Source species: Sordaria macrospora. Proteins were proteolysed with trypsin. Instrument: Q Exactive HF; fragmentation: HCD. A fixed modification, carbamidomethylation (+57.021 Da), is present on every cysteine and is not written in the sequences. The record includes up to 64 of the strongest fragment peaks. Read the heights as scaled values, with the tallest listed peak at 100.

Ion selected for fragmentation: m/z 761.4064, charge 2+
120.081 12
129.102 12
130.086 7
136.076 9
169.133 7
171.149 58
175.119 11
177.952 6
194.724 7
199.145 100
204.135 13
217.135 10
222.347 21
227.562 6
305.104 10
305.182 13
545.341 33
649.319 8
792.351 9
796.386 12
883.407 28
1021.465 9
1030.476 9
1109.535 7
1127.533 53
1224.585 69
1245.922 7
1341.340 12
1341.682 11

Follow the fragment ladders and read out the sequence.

Precursor at m/z 761.4064 and 2+, hence neutral mass 1520.798 Da.

y ladder (C-terminus first), start = water + proton (19.018):
y2 204.135: +185.117 = possibly G + K
y3 305.182: +101.047 = T
y(n) 649.319: +344.137 = a stretch that the mass alone does not identify
y(n) 796.386: +147.067 = F
y(n) 883.407: +87.021 = S
y(n) 1030.476: +147.069 = F
y(n) 1127.533: +97.057 = P
y(n) 1224.585: +97.052 = P
From the last y ion up to MH+: 297.22 = a stretch that the mass alone does not identify

Result: <297.22>PPFSF<344.137>T<185.117>, incomplete where a mass is shown.

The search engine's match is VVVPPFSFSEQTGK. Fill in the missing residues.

VVV weighs 297.205, for the gap of 297.22.
SEQ weighs 344.133, for the gap of 344.137.
GK weighs 185.116, for the gap of 185.117.
Peptide mass: 1520.787 Da (calculated).

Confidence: near certain
Identified fragments: 204.135 y(2)+ | 305.182 y(3)+ | 649.319 y(6)+ | 796.386 y(7)+ | 883.407 y(8)+ | 1030.476 y(9)+ | 1127.533 y(10)+ | 1224.585 y(11)+ | 199.145 b(2)+ | 129.102 y(1)-H2O+ | 130.086 y(1)-NH3+ | 1109.535 y(10)-H2O+ | 171.149 a(2)+ | 120.081 F immonium